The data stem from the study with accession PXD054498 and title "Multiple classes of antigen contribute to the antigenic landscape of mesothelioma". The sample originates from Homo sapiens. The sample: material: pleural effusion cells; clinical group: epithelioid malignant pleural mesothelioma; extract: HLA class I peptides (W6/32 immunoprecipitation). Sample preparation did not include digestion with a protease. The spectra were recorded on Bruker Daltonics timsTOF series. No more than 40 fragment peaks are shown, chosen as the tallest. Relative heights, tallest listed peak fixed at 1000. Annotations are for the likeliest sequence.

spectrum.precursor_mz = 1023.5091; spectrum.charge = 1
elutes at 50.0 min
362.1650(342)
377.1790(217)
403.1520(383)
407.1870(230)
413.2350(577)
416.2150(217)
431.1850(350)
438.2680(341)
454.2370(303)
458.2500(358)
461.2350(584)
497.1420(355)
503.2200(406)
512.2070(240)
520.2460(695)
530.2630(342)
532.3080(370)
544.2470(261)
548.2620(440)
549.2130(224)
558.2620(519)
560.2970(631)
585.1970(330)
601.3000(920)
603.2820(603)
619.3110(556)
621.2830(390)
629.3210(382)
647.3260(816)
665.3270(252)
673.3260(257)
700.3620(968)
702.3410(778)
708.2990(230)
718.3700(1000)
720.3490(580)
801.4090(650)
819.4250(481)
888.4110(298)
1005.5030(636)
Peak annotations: 718.3700 (b7), 700.3620 (b7-H2O), 647.3260 (b6), 801.4090 (b8-H2O), 1005.5030 (p-H2O), 560.2970 (b5), 461.2350 (int. VVDF), 413.2350 (b4), 819.4250 (b8), 629.3210 (b6-H2O), 532.3080 (a5), 362.1650 (int. VDF), 407.1870 (int. FSAT), 708.2990 (y6-H2O), 377.1790 (y3)
Best match: VVVDFSATW [confident]
Modifications: none
Formula: C49H70N10O14
Mass error: -5.3 ppm
From protein: Thioredoxin (TXN, P10599)
Protein positions: 23-31
Species: Homo sapiens
Measured neutral mass: 1022.502 Da